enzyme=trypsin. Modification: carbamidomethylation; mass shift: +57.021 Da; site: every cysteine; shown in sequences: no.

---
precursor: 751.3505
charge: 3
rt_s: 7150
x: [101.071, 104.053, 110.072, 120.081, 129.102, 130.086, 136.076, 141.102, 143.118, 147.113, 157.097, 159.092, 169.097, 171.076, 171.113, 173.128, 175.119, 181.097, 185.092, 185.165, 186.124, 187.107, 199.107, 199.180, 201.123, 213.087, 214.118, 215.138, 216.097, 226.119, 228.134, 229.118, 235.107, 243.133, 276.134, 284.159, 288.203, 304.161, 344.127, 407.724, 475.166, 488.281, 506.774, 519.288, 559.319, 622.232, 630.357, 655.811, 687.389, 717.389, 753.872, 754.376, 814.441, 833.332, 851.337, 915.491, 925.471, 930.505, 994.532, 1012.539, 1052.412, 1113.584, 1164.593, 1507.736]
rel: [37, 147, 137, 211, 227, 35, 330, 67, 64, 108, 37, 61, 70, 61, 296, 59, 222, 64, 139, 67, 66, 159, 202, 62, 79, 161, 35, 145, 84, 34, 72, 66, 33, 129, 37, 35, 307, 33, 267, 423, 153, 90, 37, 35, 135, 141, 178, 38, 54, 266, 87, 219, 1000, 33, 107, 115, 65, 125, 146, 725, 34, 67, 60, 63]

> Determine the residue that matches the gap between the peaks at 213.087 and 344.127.
The peaks are 131.040 apart, matching methionine (M) with residue mass 131.040.

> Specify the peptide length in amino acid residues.
Peptide length = 21 residues.

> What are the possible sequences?
DPMM[+15.9949]FQTNSATPTPSAAAEIR, 90%; DPM[+15.9949]MFQTNSATPTPSAAAEIR, 5%

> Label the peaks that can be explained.
101.071 imm Q
104.053 imm M
120.081 imm F
171.113 internal TP-28
175.119 y1
181.097 internal TP-18
185.092 a2
199.107 internal TP
213.087 b2
214.118 internal AAA
215.138 internal EI-28
216.097 internal TN
243.133 internal EI
276.134 internal FQ
288.203 y2
344.127 b3
407.724 y8^2
488.281 y4
506.774 y10^2
559.319 y5
630.357 y6
717.389 y7
814.441 y8
915.491 y9
994.532 y10-18
1012.539 y10
1113.584 y11